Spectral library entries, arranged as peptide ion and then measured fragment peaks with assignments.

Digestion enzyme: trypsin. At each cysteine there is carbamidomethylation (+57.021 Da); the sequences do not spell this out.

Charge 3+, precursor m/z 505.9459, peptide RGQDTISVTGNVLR
110.071:9.3%
120.081:18.5%
129.102:15.4%
130.086:4.8%
131.081:8.6% <internal-TG-28>
136.075:14.9%
141.102:5.7%
143.117:12.5%
147.112:6.2%
157.133:4.5%
158.092:7.3% <y1-17>
159.076:8.1% <internal-TG>
159.112:21.6% <internal-SV-28>
169.133:4.5%
171.112:6.4%
173.128:9.4% <internal-IS-28>
175.118:42.2% <y1>
183.112:5.1% <internal-IS-18>
183.149:17.7%
185.164:5.3%
187.107:9.9% <internal-SV>
197.128:6.3%
199.180:7.3%
201.123:11.0% <internal-IS>
211.143:9.2%
221.641:6.8%
233.163:4.8%
256.631:5.6%
265.636:4.4%
271.175:6.3% <y2-17>
279.634:7.0% <b5(2+)>
288.202:12.4% <y2>
322.689:14.1%
342.187:7.3% <b3>
370.686:12.5% <b7-18(2+)>
379.692:4.8% <b7(2+)>
387.270:5.1% <y3>
436.229:20.7%
449.241:5.4%
457.214:43.2% <b4>
472.900:6.0%
501.313:15.4% <y4>
514.234:7.1%
540.250:21.8% <b5-18>
541.307:23.1% <y5-17>
558.260:72.0% <b5>
558.334:65.4% <y5>
615.355:5.1%
616.801:4.7%
642.358:5.4% <y6-17>
643.350:18.6% <a6>
644.370:45.7%
659.381:100.0% <y6>
660.319:21.0%
671.345:25.1% <b6>
708.846:7.4%
740.367:50.6% <b7-18>
758.375:28.5% <b7>
758.450:23.7% <y7>
827.466:10.9% <y8-18>
829.452:12.8% <a8>
845.481:47.5% <y8>
854.508:4.5%
857.444:11.5% <b8>
Match confidence: 0.99